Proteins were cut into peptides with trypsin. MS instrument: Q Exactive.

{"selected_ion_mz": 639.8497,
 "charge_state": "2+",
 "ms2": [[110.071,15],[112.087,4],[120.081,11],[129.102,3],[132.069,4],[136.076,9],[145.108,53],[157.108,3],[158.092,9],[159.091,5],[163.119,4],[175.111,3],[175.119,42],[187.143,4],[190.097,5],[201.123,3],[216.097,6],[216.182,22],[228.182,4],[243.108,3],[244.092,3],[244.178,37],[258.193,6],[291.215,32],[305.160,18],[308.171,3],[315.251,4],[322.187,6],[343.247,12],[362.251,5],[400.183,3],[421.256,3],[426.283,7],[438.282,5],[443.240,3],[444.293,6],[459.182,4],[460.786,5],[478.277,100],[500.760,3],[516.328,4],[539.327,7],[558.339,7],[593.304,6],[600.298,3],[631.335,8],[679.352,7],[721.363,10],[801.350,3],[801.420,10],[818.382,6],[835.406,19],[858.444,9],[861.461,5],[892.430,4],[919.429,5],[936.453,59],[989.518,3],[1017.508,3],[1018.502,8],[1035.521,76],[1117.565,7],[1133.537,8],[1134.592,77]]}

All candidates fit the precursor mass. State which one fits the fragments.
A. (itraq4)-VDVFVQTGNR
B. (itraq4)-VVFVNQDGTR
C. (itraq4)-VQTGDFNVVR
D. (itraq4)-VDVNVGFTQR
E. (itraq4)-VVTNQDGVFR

E

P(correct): 0.99
Fragment matches: 112.087 immonium R-NH3; 120.081 immonium F; 145.108 cleaved tag; 157.108 y1-H2O; 158.092 y1-NH3; 175.119 y1; 201.123 int VT; 216.097 int TN; 216.182 a1; 243.108 int NQ; 244.092 int QD; 244.178 b1; 305.160 y2-NH3; 315.251 a2; 322.187 y2; 343.247 b2; 400.183 int QDGV; 421.256 y3; 426.283 b3-H2O; 444.293 b3; 459.182 int TNQD; 478.277 y4; 558.339 b4; 593.304 y5; 631.335 p-NH3^2; 721.363 y6; 801.420 b6; 818.382 y7-NH3; 835.406 y7; 858.444 b7; 919.429 y8-NH3; 936.453 y8; 1017.508 y9-H2O; 1018.502 y9-NH3; 1035.521 y9